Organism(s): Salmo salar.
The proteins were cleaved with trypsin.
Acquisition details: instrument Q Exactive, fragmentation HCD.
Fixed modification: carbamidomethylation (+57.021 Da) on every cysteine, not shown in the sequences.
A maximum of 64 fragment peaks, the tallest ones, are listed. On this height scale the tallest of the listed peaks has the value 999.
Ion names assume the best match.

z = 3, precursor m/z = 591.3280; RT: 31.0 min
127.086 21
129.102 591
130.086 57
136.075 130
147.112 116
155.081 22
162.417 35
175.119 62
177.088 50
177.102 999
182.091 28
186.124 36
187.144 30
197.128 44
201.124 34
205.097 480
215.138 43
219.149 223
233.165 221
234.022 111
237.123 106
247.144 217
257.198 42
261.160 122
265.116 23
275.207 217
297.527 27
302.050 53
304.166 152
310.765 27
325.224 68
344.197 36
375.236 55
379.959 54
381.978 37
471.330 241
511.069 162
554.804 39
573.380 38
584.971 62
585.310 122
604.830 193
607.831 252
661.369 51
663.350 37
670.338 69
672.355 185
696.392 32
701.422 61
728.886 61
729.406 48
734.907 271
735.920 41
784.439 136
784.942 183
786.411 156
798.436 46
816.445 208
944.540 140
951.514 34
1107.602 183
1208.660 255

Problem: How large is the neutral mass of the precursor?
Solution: M = (m/z − 1.00728) × 3 = 1770.962 Da.

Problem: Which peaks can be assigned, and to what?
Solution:
y1: 147.11
y2: 275.21
y4: 471.33
y6: 701.42
y7: 816.45
y8: 944.54
y9: 1107.60
y10: 1208.66
y10++: 604.83
y11++: 661.37
y12++: 734.91
y13++: 784.44
b2: 205.10
b3: 304.17
y1-H2O: 129.10
y1-NH3: 130.09
y2-H2O: 257.20
y7-H2O: 798.44
a2: 177.10
internal IT-CO: 187.14
internal PV: 197.13
internal IT: 215.14
internal FV-CO: 219.15
internal FI-CO: 233.17
internal TY-CO: 237.12
internal FV: 247.14
internal FI: 261.16
internal TY: 265.12
internal PVK: 325.22
imm(Y): 136.08
y13++ iso1: 784.94

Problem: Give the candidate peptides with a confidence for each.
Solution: GFVFITYKDETPVKK [0.99]